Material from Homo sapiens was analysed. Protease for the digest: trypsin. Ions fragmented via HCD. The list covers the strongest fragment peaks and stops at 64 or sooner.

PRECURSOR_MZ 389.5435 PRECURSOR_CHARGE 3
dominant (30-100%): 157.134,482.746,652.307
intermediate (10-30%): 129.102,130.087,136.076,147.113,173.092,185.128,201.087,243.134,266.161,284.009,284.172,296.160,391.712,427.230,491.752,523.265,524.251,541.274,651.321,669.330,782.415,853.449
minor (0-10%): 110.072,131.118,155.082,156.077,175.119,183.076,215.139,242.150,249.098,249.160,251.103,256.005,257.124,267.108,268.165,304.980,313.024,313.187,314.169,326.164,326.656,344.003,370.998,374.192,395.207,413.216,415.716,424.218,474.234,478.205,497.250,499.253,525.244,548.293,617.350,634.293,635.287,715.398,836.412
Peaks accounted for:
mz,ion
147.113,y1 +K
284.172,y2 +H
413.216,y3 +E
541.274,y4 +Q
669.330,y5 +Q
782.415,y6 +L
391.712,y6²⁺
853.449,y7 +A
427.230,y7²⁺
491.752,y8²⁺ +Q[+0.9840]
548.293,y9²⁺ +L
185.128,b2 +AL
314.169,b3 +Q[+0.9840]
129.102,y1-H2O
130.087,y1-NH3
266.161,y2-H2O
395.207,y3-H2O
523.265,y4-H2O
524.251,y4-NH3
651.321,y5-H2O
652.307,y5-NH3
326.164,y5-H2O²⁺
326.656,y5-NH3²⁺
482.746,y8-H2O²⁺
296.160,b3-H2O
157.134,a2
173.092,internal Q[+0.9840]A-CO
201.087,internal Q[+0.9840]A
215.139,internal LQ[+0.9840]-CO
242.150,internal LQ
243.134,internal LQ[+0.9840]
249.098,internal EH-H2O
257.124,internal QQ
267.108,internal EH
313.187,internal ALQ
499.253,internal LQQE
110.072,imm. H
Best hit: ALQ[+0.9840]ALQQEHK
Est. probability: 99%
Runners-up: none
Molecular formula: C50H83N15O17 | Monoisotopic mass: 1165.6091 Da | Share of listed intensity explained: 80% | Bonds covered: 9 of 9 | Protein's organism: Homo sapiens | Measured neutral mass: 1165.609 Da